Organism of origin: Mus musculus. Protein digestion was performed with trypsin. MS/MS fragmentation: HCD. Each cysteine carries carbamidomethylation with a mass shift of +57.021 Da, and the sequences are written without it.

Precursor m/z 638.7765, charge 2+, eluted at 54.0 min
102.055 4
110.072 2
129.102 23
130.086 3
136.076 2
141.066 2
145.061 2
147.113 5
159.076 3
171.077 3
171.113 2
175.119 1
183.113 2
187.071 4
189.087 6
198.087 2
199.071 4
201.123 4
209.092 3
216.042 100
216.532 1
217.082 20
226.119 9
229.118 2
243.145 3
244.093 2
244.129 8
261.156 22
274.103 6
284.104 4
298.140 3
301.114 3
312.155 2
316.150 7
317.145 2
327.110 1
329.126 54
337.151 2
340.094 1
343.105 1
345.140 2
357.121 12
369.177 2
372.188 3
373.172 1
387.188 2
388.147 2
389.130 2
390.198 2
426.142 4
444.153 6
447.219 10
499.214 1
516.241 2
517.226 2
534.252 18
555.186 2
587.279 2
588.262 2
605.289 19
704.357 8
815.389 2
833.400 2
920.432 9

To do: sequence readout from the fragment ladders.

A precursor at m/z 638.7765 with charge 2+ means a neutral mass of 1275.538 Da.

The y series is read from the C-terminus and starts from water plus a proton (19.018):
y1 147.113: +128.095 = K
y2 261.156: +114.043 = N
y3 390.198: +129.042 = E
y4 447.219: +57.021 = G
y5 534.252: +87.033 = S
y6 605.289: +71.037 = A
y7 704.357: +99.068 = V
y8 833.400: +129.043 = E
y9 920.432: +87.032 = S
Taking the last y ion from MH+ leaves 356.11 = a gap, not read here

b ladder from the N-terminus, baseline proton = 1.007:
b 357.121: +356.114 = a gap, not read here
b 444.153: +87.032 = S

Partial sequence: [gap 356.114]SEVASGENK.

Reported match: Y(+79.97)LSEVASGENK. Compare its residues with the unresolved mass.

Y(+79.97)L weighs 356.114, for the gap of 356.114.
The peptide's calculated mass is 1275.538 Da.

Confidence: firm
Annotated peaks:
147.113	y1
261.156	y2
390.198	y3
447.219	y4
534.252	y5
605.289	y6
704.357	y7
833.400	y8
920.432	y9
357.121	b2
444.153	b3
129.102	y1-H2O
130.086	y1-NH3
243.145	y2-H2O
244.129	y2-NH3
372.188	y3-H2O
373.172	y3-NH3
516.241	y5-H2O
517.226	y5-NH3
587.279	y6-H2O
588.262	y6-NH3
815.389	y8-H2O
426.142	b3-H2O
555.186	b4-H2O
216.042	a1
329.126	a2
141.066	int AS-H2O
145.061	int SG
159.076	int AS
171.113	int VA
183.113	int LS-H2O
187.071	int GE
189.087	int SE-CO
199.071	int SE-H2O
201.123	int LS
217.082	int SE
229.118	int EV
244.093	int EN
274.103	int SGE
298.140	int SEV-H2O
301.114	int GEN
316.150	int SEV
345.140	int ASGE
387.188	int SEVA
388.147	int SGEN
102.055	E immonium
136.076	Y immonium